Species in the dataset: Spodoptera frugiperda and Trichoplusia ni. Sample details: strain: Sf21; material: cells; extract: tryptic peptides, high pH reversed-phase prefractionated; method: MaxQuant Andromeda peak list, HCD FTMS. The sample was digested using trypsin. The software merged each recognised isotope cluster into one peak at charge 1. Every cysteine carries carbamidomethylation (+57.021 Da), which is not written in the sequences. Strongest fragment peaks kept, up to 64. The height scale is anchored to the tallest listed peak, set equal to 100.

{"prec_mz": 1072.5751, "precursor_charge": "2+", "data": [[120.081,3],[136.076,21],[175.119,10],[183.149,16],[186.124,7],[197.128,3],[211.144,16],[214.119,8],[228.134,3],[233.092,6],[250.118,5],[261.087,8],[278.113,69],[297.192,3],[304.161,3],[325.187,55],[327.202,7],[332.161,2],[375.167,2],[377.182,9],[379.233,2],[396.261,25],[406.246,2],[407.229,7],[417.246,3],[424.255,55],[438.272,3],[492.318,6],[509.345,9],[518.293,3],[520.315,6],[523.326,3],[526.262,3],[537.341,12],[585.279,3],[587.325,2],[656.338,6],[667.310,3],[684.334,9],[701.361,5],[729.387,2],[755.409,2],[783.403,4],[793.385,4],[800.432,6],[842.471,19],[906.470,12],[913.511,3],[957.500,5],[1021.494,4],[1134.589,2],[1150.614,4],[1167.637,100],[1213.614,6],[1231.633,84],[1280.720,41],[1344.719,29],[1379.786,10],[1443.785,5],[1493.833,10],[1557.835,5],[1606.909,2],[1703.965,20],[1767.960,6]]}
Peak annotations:
y1: 175.119
y2: 304.161
y3: 417.246
y4: 518.293
y6: 793.385
y7: 906.470
y8: 1021.494
y9: 1134.589
y10: 1231.633
y11: 1344.719
y12: 1443.785
y13: 1557.835
y15: 1767.960
b2: 278.113
b3: 377.182
b6: 701.361
b7: 800.432
b8: 913.511
y6-64: 729.387
y7-64: 842.471
y8-64: 957.500
y10-64: 1167.637
y10-18: 1213.614
y11-64: 1280.720
y12-64: 1379.786
y13-64: 1493.833
y14-64: 1606.909
y15-64: 1703.965
b2-17: 261.087
b6-17: 684.334
b7-17: 783.403
a2: 250.118
int(PLN): 325.187
int(LNV): 327.202
int(NVPL): 424.255
int(PLNVL): 537.341
Imm-Y: 136.076
Suggested sequence: YNVPLNVLPLDLQM(+15.99)TLER
Probability correct: 0.99
Mods: oxidation on M14 | Chemical formula: C96H158N24O29S | Calculated mass: 2143.1347 Da | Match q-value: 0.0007 | Observed mass: 2143.136 Da | Order taken from the database: Y1-N2, P4-L5, Q13-M14